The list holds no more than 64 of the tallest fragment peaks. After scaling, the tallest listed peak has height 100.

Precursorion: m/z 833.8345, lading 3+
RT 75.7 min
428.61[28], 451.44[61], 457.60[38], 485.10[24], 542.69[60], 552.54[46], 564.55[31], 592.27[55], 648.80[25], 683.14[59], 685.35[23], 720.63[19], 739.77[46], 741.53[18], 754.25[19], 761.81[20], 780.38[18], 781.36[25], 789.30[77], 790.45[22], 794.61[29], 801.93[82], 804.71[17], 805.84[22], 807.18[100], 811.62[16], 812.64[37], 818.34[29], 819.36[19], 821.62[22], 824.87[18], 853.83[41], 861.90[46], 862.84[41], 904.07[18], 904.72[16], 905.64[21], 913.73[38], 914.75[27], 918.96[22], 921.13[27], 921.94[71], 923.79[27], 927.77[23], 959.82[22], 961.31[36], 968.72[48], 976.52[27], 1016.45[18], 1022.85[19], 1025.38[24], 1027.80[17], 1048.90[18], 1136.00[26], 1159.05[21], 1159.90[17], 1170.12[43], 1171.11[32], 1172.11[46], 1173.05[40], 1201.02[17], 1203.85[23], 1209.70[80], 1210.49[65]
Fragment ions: y1 +K(tmtpro) (451.44), y2 +I (564.55), y4 +TE (794.61), b7 2+ (683.14), b9 2+ +LV (789.30), b10 2+ +E (853.83), b11 2+ +T (904.07), b12 2+ +E (968.72), b13 2+ +I (1025.38), b2-NH3 (821.62), y10 2+ or b8 2+ (739.77), b4 or y6 (1022.85)
Call: (tmtpro)-TK(tmtpro)SPNLDLVETEIK(tmtpro)
Confidence: 0.99
Mods: a TMTpro tag on the N-terminus, a TMTpro tag on K2 and a TMTpro tag on K14 | Formula: C93[13C]21H194N20[15N]6O34 | Precursor mass error: +1.6 ppm | Explained intensity: 22% | Bonds covered: 6 of 13 | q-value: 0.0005 | Protein match: Rab3 GTPase-activating protein non-catalytic subunit (RAB3GAP2, Q9H2M9) | Residues: 566-579

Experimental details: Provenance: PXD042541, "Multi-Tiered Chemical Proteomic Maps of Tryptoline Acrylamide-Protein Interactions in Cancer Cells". Source species: Homo sapiens. Sample details: strain: Ramos; material: cells. Digestion: trypsin. Fragmentation mode: CID. Fragment m/z values are accurate only to about 0.5.